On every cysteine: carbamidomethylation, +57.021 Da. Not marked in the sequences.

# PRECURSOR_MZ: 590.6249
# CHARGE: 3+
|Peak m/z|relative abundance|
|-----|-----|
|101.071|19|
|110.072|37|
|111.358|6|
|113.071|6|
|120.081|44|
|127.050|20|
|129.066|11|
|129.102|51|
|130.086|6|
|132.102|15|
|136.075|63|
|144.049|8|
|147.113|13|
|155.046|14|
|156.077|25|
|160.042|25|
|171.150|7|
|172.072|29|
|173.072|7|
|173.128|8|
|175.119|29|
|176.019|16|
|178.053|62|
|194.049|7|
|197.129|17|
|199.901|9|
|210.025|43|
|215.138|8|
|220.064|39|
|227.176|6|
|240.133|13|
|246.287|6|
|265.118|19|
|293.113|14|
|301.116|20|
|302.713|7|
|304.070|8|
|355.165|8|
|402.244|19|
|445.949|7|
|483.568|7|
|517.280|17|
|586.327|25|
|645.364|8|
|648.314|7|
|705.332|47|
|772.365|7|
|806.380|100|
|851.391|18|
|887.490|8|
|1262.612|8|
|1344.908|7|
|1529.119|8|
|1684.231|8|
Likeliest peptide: GNEVVHNTITGMDNIR
Est. probability: 99%
Modified residues: none; Matched intensity: 32%; Backbone bonds with an ion: 9 of 15; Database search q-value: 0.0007; Neutral mass: 1768.853 Da; Order not shown by the fragments: G1-N2, V4-T8, N14-I15
Peak annotations:
175.119  y1
402.244  y3
517.280  y4
648.314  y5
705.332  y6
806.380  y7
172.072  b2
301.116  b3
851.391  b8
155.046  b2-NH3
110.072  imm. H

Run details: The peptides come from proteins digested with trypsin. Instrument of acquisition: Orbitrap Fusion. Processing: isotope clusters collapsed and converted to charge 1; other peaks left as measured.